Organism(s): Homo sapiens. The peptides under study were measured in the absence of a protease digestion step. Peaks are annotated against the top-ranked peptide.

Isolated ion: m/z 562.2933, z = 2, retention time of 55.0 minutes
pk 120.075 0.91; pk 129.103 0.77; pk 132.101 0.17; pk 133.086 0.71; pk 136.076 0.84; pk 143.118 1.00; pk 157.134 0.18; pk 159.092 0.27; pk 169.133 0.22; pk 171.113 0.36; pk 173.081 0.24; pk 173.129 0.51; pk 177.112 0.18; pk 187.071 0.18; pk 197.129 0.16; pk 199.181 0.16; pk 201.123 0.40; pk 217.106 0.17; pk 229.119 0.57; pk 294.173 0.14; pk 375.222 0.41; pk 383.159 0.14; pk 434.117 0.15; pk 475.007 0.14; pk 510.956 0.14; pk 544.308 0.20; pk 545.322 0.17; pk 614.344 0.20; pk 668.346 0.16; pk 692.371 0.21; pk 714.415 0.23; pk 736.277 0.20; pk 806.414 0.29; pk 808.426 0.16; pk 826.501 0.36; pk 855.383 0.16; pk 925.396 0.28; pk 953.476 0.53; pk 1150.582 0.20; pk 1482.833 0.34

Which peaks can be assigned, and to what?
375.222 y3
545.322 y5
692.371 y6
806.414 y7
953.476 y8
171.113 b2
229.119 y2-H2O
143.118 a2

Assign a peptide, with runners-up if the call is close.
GLFNM[Oxidation]GLKEV
Match probability: 0.99